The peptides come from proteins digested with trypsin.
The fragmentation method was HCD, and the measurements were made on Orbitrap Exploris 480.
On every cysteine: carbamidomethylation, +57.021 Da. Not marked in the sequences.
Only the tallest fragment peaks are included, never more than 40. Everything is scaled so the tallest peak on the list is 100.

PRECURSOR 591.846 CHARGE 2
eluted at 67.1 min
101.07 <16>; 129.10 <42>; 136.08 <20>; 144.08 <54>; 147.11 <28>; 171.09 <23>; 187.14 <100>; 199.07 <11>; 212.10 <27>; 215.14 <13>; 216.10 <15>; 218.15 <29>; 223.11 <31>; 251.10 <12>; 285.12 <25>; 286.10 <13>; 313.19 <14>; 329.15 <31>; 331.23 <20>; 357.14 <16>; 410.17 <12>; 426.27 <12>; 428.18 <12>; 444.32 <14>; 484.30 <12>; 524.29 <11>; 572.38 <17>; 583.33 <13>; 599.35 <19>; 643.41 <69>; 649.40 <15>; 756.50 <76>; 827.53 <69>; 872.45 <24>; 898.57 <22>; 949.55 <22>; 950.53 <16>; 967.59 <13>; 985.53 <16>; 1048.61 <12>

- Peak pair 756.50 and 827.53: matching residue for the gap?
  The gap is 71.03, which matches alanine (A), residue mass 71.04.

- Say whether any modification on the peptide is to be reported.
  Yes; dehydration on S3.

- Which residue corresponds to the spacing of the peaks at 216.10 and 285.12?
  Gap: 69.02 | Match: serine (S) with dehydration | Residue mass: 69.02

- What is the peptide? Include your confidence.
  TNS(-h2o)AALAQILAK
Estimated probability: 90%
Also possible: n/a

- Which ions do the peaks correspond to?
  147.11: y1; 218.15: y2; 331.23: y3; 444.32: y4; 572.38: y5; 643.41: y6; 756.50: y7; 827.53: y8; 898.57: y9; 967.59: y10; 484.30: y10++; 216.10: b2; 285.12: b3; 129.10: y1-H2O; 199.07: b2-NH3; 410.17: b5-NH3; 583.33: p-NH3++; 212.10: int(S(-h2o)AA); 313.19: int(LAQ); 426.27: int(LAQI); 101.07: immonium Q

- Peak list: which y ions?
  y1, y2, y3, y4, y5, y6, y7, y8, y9 and y10.

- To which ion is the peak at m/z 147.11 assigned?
  At m/z 147.11 the ion is y1, which denotes the last residue (K), charge 1+.

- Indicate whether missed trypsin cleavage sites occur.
  Missed sites: 0.